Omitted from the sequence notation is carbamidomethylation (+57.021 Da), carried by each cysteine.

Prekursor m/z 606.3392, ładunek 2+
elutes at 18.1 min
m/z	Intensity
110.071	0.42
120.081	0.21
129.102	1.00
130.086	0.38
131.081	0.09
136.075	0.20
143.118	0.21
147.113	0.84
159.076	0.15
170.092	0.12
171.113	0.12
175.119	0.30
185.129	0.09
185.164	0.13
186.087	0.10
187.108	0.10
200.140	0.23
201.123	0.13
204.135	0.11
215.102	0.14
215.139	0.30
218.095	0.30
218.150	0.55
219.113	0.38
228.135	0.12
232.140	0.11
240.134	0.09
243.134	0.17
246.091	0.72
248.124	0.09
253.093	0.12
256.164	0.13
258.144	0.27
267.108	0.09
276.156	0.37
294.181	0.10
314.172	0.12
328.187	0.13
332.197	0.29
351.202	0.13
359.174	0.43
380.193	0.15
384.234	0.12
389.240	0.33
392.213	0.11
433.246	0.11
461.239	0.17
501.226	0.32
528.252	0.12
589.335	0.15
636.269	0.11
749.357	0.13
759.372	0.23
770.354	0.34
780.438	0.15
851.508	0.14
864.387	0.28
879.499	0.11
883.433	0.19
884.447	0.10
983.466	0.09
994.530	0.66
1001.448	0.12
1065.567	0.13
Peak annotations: {"y1": 147.113, "y2": 218.150, "b2": 228.135, "b3": 384.234, "b7": 780.438, "b8": 879.499, "b9": 994.530, "b10": 1065.567, "y1-H2O": 129.102, "y1-NH3": 130.086, "y2-NH3": 201.123, "a2": 200.140, "a8": 851.508}
Assignment: NIRPIEGVDAK
ID confidence: near certain
Modified residues: none | Error: -2.6 ppm | Matched intensity: 31% | Bond coverage: 6 of 10 | Peptide ends: one end was not made by the enzyme | Stretches of unproven order: N1-I2, P4-G7

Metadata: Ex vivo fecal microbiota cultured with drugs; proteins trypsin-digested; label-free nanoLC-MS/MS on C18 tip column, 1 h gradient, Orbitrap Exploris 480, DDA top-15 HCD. Conditions of this sample: organism: human gut metagenome; material: feces (ex vivo cultured gut microbiota). Enzyme used for proteolysis: trypsin. Recorded with HCD fragmentation (instrument: Orbitrap Exploris 480).